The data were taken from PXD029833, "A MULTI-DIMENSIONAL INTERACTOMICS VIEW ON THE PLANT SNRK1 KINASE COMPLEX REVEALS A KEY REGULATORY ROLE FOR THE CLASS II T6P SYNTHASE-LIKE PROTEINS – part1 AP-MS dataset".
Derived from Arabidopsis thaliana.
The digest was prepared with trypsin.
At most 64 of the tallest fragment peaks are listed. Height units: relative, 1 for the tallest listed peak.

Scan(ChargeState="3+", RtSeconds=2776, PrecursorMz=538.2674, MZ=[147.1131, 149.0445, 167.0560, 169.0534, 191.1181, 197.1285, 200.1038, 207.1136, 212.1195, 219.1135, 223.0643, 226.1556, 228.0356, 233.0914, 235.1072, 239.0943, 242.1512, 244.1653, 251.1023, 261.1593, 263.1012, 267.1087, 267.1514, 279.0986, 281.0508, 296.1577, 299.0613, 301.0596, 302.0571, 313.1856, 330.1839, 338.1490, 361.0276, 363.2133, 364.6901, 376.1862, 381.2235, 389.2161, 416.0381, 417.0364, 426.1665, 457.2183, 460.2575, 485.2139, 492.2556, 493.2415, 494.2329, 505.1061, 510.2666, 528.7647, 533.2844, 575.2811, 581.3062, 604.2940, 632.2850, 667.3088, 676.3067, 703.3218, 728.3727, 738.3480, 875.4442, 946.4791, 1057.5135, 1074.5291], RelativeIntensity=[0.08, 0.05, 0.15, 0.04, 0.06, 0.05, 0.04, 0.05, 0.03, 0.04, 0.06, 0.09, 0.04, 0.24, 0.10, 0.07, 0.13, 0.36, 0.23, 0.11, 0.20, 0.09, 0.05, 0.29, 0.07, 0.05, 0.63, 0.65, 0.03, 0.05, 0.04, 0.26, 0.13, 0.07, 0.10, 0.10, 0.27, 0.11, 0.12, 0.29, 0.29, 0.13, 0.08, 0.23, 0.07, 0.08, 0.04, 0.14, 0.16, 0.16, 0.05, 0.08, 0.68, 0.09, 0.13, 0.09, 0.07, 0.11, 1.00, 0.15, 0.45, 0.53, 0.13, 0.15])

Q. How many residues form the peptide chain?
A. The peptide has 13 residues.

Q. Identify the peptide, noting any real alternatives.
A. YDFLQAFFAEHPK (very strong, 99%)

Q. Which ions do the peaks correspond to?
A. 147.1131 (y1); 244.1653 (y2); 381.2235 (y3); 191.1181 (y3^2); 510.2666 (y4); 581.3062 (y5); 728.3727 (y6); 364.6901 (y6^2); 875.4442 (y7); 946.4791 (y8); 1074.5291 (y9); 279.0986 (b2); 426.1665 (b3); 667.3088 (b5); 738.3480 (b6); 226.1556 (y2-H2O); 363.2133 (y3-H2O); 492.2556 (y4-H2O); 493.2415 (y4-NH3); 1057.5135 (y9-NH3); 528.7647 (y9-H2O^2); 676.3067 (b11-H2O^2); 251.1023 (a2); 200.1038 (internal QA); 219.1135 (internal AF); 235.1072 (internal DF-CO); 242.1512 (internal LQ); 261.1593 (internal FL); 263.1012 (internal DF); 267.1087 (internal EH); 313.1856 (internal LQA); 338.1490 (internal AEH); 376.1862 (internal DFL); 389.2161 (internal FLQ); 460.2575 (internal FLQA); 485.2139 (internal FAEH)

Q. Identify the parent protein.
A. Serine carboxypeptidase-like 49 (SCPL49, P32826), residues 205 to 217; it is shared, with other genes numbering 1.

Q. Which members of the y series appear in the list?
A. y1, y2, y3, y4, y5, y6, y7, y8 and y9.